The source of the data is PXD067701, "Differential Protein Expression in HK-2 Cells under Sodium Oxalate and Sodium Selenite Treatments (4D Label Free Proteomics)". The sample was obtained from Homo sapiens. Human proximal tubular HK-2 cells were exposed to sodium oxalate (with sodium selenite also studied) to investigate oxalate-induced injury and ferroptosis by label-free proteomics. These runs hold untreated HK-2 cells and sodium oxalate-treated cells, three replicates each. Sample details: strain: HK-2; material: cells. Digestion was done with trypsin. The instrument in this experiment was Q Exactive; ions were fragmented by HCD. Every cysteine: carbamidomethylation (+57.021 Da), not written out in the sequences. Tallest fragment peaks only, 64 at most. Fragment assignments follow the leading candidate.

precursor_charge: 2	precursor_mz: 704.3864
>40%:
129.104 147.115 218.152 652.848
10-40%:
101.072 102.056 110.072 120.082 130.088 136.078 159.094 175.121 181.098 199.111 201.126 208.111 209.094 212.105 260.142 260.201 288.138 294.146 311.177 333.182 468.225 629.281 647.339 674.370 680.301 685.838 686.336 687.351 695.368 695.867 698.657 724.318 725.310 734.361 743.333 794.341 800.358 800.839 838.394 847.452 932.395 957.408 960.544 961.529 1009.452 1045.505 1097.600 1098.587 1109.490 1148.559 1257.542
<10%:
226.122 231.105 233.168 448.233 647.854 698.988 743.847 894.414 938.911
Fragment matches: {"y1 +K": 147.12, "y2 +L": 260.20, "y6": 734.36, "y7 +I": 847.45, "y8 +L": 960.54, "y9 +H": 1097.60, "b2 +NP": 212.11, "b3 +V": 311.18, "b4 +H": 448.23, "b10": 1148.56, "y1-18": 129.10, "y1-17": 130.09, "b3-17": 294.15, "p-17^2": 695.87, "imm E": 102.06, "imm H": 110.07}
Peptide call: NPVHLITEEDLK
How sure: 99%
Modifications: none
Molecular formula: C62H102N16O21
Calculated monoisotopic mass: 1406.7405 Da
Intensity explained: 34%
Bonds covered: 7 of 11
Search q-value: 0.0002
Protein: E3 UFM1-protein ligase 1 (UFL1, O94874)
Taxon: Homo sapiens
Specificity: one end was not made by the enzyme
Order not fixed by the main ion series: N1-P2, T7-D10